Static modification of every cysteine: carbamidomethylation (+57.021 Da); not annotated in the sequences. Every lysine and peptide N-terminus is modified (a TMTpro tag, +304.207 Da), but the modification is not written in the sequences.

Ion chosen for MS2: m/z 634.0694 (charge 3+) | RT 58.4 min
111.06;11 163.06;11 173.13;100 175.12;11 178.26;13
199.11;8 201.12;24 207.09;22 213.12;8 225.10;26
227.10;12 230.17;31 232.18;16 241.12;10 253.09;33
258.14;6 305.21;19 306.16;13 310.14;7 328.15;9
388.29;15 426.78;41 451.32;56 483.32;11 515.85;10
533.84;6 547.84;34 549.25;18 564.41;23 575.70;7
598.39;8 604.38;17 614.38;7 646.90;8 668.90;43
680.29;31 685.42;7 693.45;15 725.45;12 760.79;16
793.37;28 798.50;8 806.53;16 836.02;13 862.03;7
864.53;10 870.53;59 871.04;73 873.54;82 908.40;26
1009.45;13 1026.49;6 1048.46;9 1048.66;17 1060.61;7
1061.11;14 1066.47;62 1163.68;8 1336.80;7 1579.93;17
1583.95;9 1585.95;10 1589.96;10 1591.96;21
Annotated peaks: 305.21 is cleaved tag, 426.78 is b2(2+), 451.32 is y1, 483.32 is b3(2+), 547.84 is b4(2+), 564.41 is y2, 604.38 is b5(2+), 668.90 is b6(2+), 693.45 is y3, 725.45 is b7(2+), 806.53 is y4, 1048.66 is y6, 1163.68 is y7, 1336.80 is b6
Best candidate: KDLELEIK - 99%
Modified residues: only the fixed ones; Precursor mass error: +0.1 ppm; Intensity explained: 24%; Cleavages seen: 7 of 7; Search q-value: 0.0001; Protein match: Nebulette (Nebl, B7ZCI2); Order not fixed by the main ion series: none

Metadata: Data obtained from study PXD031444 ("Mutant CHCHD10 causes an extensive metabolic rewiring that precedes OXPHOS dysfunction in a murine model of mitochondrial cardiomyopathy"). The sample was taken from Mus musculus. Conditions of this sample: material: heart. Digestion enzyme: trypsin. Fragmentation by HCD; spectra measured on Orbitrap Fusion Lumos.